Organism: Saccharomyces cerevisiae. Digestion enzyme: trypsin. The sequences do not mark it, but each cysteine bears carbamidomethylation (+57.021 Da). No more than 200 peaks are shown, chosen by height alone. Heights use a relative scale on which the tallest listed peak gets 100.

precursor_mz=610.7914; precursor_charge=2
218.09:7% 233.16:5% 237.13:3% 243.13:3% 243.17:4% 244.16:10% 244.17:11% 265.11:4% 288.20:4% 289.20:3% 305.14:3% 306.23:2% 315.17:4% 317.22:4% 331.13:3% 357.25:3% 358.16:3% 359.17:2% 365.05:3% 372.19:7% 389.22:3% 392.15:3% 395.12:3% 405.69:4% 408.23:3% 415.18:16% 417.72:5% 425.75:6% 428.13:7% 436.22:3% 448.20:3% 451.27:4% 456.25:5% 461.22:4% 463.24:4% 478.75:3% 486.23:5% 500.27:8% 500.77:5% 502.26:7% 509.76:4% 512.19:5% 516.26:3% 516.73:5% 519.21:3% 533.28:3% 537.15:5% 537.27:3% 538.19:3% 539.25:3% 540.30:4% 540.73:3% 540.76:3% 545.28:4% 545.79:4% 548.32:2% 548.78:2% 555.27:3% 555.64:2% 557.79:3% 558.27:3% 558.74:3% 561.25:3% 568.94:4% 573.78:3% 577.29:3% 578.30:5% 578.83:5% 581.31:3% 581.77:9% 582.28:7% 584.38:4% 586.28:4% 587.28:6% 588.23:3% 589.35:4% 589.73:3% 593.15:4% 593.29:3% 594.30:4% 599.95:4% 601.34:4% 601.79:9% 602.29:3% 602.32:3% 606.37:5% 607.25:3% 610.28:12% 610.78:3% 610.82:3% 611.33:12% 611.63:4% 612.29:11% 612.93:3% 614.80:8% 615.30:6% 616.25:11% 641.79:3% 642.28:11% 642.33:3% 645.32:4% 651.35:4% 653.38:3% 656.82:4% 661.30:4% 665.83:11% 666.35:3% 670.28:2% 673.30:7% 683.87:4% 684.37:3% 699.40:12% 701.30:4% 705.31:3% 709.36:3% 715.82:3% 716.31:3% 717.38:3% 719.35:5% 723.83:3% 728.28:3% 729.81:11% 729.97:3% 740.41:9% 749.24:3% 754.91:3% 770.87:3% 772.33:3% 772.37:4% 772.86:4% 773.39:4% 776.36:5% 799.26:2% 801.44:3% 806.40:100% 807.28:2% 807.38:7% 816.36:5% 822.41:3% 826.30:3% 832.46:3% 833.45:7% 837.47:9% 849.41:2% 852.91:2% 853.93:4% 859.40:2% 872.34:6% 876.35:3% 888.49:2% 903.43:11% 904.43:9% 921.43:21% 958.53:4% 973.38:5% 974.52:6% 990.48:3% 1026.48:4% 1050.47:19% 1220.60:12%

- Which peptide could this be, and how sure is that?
  GLEDPEEYLR
Est. probability: 99%
Also possible: none in contention

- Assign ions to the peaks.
  358.16 is internal LED, 415.18 is b4, 451.27 is y3, 461.22 is y7++, 516.73 is y8-H2O++, 582.28 is y9++, 601.79 is precursor-H2O++, 602.29 is precursor-H2O++ isotope, 806.40 is y6, 903.43 is y7-H2O, 904.43 is y7-H2O isotope, 921.43 is y7, 1050.47 is y8
Probably mixed in: QFIDTGGDYHDLNLPK, 3+, precursor 611.63. Ions: 357.25 is y3, 389.22 is b3, 584.38 is y5, 699.40 is y6